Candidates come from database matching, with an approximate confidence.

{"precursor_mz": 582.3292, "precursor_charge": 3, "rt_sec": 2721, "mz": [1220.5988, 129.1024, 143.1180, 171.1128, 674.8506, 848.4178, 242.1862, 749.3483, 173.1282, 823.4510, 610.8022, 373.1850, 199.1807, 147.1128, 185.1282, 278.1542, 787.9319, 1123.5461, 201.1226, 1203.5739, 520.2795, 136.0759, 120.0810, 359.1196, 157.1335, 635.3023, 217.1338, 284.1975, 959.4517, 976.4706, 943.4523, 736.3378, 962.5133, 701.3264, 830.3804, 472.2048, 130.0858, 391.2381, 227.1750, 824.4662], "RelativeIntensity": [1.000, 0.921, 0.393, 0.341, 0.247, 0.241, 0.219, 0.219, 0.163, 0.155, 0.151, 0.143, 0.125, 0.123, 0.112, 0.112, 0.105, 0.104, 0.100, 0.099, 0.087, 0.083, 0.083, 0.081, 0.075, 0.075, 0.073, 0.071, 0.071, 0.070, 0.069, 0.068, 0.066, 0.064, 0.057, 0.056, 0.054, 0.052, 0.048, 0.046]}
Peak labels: 147.1128 (y1), 278.1542 (y2), 391.2381 (y3), 520.2795 (y4), 635.3023 (y5), 749.3483 (y6), 848.4178 (y7), 976.4706 (y8), 1123.5461 (y9), 1220.5988 (y10), 610.8022 (y10^2), 674.8506 (y11^2), 787.9319 (y13^2), 823.4510 (y14^2), 171.1128 (b2), 284.1975 (b3), 129.1024 (y1-H2O), 130.0858 (y1-NH3), 959.4517 (y8-NH3), 1203.5739 (y10-NH3), 143.1180 (a2), 157.1335 (AL-CO internal), 185.1282 (AL internal), 199.1807 (LL-CO internal), 227.1750 (LL internal), 242.1862 (LK internal), 359.1196 (NDE internal), 373.1850 (PFQ internal), 472.2048 (NDEL internal), 701.3264 (PFQVND internal), 120.0810 (F immonium)
Top hit: VALLKPFQVNDELMK
Assignment confidence: very high, 99%
Formula: C80H133N19O22S | Monoisotopic mass: 1743.9593 Da | Precursor mass error: +3.7 ppm | Matched intensity: 89% | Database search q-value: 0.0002 | From protein: Ornithine carbamoyltransferase (argF, B0M9C8) | Organism: Anaerostipes caccae | Residues the ladder does not order: none

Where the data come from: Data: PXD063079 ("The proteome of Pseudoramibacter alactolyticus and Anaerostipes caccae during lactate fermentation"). The study covers Anaerostipes caccae and Pseudoramibacter alactolyticus. The protease used was trypsin. Instrument and fragmentation method: Q Exactive, HCD.